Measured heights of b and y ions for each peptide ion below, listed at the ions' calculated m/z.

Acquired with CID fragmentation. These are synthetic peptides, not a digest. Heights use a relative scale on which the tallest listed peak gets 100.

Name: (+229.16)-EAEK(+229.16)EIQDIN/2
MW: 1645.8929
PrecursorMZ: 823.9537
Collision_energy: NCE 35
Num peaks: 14
359.213 2 b1
430.250 1 b2
523.300 9 b5++
559.292 3 b3
579.842 7 b6++
643.871 10 b7++
644.851 3 y9++
701.385 100 b8++
757.927 29 b9++
916.550 1 b4
1045.593 2 b5
1088.615 2 y7
1158.677 3 b6
1288.695 2 y9

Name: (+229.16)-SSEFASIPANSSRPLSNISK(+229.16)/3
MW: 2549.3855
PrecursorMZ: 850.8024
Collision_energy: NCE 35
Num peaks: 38
317.202 5 b1
376.276 11 y1
404.234 5 b2
463.308 13 y2
494.305 1 y7++
533.277 21 b3
572.356 2 y8++
576.392 5 y3
615.872 4 y9++
659.388 4 y10++
680.345 18 b4
690.435 7 y4
716.409 2 y11++
751.382 22 b5
777.467 12 y5
782.402 27 b13++
800.454 100 y13++
830.928 3 b14++
838.414 24 b6
856.996 5 y14++
887.470 3 b15++
890.551 2 y6
900.512 26 y15++
930.986 3 b16++
936.031 17 y16++
951.498 26 b7
987.604 50 y7
1009.565 42 y17++
1044.550 6 b18++
1074.087 14 y18++
1088.066 7 b19++
1117.603 21 y19++
1119.588 3 b9
1143.705 2 y8
1233.631 2 b10
1317.769 1 y10
1407.695 1 b12
1599.902 11 y13

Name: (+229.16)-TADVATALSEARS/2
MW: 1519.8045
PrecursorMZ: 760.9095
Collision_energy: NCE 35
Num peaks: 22
331.218 6 b1
333.188 21 y3
402.255 7 b2
462.231 2 y4
517.282 87 b3
549.263 5 y5
616.350 19 b4
662.347 7 y6
687.387 18 b5
708.388 35 b12++
733.384 9 y7
788.435 12 b6
834.432 14 y8
859.472 20 b7
905.469 25 y9
972.556 20 b8
1004.537 100 y10
1059.588 7 b9
1119.564 15 y11
1188.631 18 b10
1190.601 18 y12
1259.668 4 b11